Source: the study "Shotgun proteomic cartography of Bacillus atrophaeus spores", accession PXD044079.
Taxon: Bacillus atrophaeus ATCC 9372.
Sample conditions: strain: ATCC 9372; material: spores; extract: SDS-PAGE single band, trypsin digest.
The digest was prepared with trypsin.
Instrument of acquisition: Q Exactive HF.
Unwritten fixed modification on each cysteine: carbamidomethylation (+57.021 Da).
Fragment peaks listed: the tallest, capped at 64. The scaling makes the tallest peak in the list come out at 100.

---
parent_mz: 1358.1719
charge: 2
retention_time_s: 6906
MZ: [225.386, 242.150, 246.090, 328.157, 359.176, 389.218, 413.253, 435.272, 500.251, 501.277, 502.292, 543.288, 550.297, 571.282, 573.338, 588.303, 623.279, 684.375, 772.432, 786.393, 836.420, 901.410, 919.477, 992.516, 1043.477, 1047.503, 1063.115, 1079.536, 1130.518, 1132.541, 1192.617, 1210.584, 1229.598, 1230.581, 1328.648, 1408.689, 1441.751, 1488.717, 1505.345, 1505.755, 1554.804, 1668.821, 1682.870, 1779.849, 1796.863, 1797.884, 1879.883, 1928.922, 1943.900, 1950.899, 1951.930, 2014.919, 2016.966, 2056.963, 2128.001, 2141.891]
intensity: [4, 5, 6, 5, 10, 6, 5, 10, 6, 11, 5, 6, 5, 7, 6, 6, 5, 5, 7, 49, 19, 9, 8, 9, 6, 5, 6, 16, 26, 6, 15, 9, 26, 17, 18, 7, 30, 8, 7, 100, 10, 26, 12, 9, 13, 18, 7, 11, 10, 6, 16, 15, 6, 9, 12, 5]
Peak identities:
mz,ion
435.272,y3 +FLR
550.297,y4 +D
836.420,y7 +TNA
992.516,y9 +GV
1079.536,y10 +S
1192.617,y11 +I
1408.689,y13 +SE
1505.755,y14 +P
1668.821,y15 +Y
1796.863,y16 +Q
1943.900,y17 +M[Oxidation]
2014.919,y18 +A
2128.001,y19 +L
328.157,b4
588.303,b6 +LF
772.432,b8 +LA
919.477,b9 +M[Oxidation]
1047.503,b10 +Q
1210.584,b11 +Y
1879.883,b18
1488.717,y14-NH3
1779.849,y16-NH3
571.282,b6-NH3
684.375,b7-NH3
242.150,int. AGL
389.218,int. AGLF
Likeliest peptide: AQAGLFLAM[Oxidation]QYPSEISGVTNADFLR (0.99)
Mods: oxidation on M9; Monoisotopic mass: 2714.3374 Da; Precursor mass error: -3.0 ppm; Matched intensity: 49%; Source protein: YurY (BATR1942_14270, A0ABN3ZCF9); Location: 80-104